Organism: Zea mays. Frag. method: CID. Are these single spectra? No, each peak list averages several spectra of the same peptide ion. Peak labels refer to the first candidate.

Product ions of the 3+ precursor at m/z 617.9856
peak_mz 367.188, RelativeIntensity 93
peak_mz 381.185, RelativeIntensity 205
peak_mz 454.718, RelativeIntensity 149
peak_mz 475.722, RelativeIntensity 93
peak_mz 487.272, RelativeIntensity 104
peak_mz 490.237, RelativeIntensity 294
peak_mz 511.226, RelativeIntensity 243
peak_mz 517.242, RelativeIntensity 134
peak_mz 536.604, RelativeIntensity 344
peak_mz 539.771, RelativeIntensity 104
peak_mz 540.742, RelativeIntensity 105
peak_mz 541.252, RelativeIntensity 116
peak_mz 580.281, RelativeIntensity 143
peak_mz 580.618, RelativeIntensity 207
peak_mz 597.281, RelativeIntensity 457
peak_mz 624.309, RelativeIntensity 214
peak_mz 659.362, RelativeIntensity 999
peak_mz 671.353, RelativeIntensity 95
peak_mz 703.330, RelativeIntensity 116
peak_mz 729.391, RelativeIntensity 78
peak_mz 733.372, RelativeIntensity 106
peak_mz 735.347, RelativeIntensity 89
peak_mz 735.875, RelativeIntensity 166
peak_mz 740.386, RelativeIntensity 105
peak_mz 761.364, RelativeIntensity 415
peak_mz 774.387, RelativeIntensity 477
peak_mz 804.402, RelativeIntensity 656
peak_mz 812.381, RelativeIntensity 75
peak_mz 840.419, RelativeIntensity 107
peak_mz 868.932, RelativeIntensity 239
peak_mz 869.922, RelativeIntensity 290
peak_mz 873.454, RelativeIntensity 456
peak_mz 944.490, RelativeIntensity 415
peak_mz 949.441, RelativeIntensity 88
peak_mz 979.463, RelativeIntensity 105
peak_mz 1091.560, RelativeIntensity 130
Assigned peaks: 659.36 y6, 774.39 y7 +D, 873.45 y8 +V, 944.49 y9 +A, 1091.56 y10 +F, 671.35 y12^2 +IH, 735.88 y13^2 +E, 804.40 y14^2 +H, 536.60 y14^3, 869.92 y15^2 +M, 580.28 y15^3, 511.23 b4, 624.31 b5 +I, 761.36 b6 +H, 381.19 b6^2, 454.72 b7^2 +F, 979.46 b8 +A, 490.24 b8^2, 539.77 b9^2 +V, 597.28 b10^2 +D, 733.37 a6, 517.24 int. HEIH, 580.62 y15^3 M+1
Sequence: LMHEIHFAVDPNLTSK, 99%
Modified residues: none; Formula: C83H130N22O24S; Share of listed intensity explained: 83%; Bonds covered: 10 of 15; Order not fixed by the main ion series: P11-K16